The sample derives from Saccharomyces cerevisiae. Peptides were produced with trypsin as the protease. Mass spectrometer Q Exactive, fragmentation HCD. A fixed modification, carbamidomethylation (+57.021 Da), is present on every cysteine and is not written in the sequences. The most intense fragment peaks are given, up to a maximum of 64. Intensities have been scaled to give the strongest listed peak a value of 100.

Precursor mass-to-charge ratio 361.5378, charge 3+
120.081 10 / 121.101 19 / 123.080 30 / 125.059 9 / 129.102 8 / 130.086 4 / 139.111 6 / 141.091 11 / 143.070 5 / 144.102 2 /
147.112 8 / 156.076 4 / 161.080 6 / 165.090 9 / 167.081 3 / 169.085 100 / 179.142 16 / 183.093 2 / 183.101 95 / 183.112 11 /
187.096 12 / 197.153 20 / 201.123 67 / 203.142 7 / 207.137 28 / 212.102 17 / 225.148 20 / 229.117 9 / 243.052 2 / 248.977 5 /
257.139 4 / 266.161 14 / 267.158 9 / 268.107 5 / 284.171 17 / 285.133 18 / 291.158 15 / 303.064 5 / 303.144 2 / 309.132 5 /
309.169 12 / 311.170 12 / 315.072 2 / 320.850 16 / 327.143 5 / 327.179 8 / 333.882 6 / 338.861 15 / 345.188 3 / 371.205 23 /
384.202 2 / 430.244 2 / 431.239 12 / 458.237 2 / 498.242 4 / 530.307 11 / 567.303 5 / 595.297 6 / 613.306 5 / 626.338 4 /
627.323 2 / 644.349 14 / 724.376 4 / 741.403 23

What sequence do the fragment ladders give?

The precursor sits at m/z 361.5378 with charge 3+, so the neutral mass is 1081.592 Da.

We read the y series from the C-terminus, starting from water plus a proton (19.018):
y1 147.112: +128.094 = K
y2 284.171: +137.059 = H
y3 431.239: +147.068 = F
y4 530.307: +99.068 = V
y5 644.349: +114.042 = N
y6 741.403: +97.054 = P
Whole peptide (MH+) minus the last y ion: 341.20 = residues left unassigned

Reading, N- to C-terminus: [341.20 Da]PNVFHK (unresolved stretches are given as masses).

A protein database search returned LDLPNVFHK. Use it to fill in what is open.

341.20 = LDL (calculated 341.195)
Total: 1081.592 Da calculated, 1081.592 Da from the precursor.

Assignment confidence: near certain
Peak annotations: y(1) = 147.112, y(2) = 284.171, y(3) = 431.239, y(4) = 530.307, y(5) = 644.349, y(6) = 741.403, y(6)^2 = 371.205, b(2) = 229.117, y(1)-H2O = 129.102, y(1)-NH3 = 130.086, y(2)-H2O = 266.161, y(5)-NH3 = 627.323, y(6)-NH3 = 724.376, a(2) = 201.123, int. PNV = 311.170, int. VFH = 384.202, int. PNVF = 458.237, int. NVFH = 498.242, int. PNVFH = 595.297, imm. F = 120.081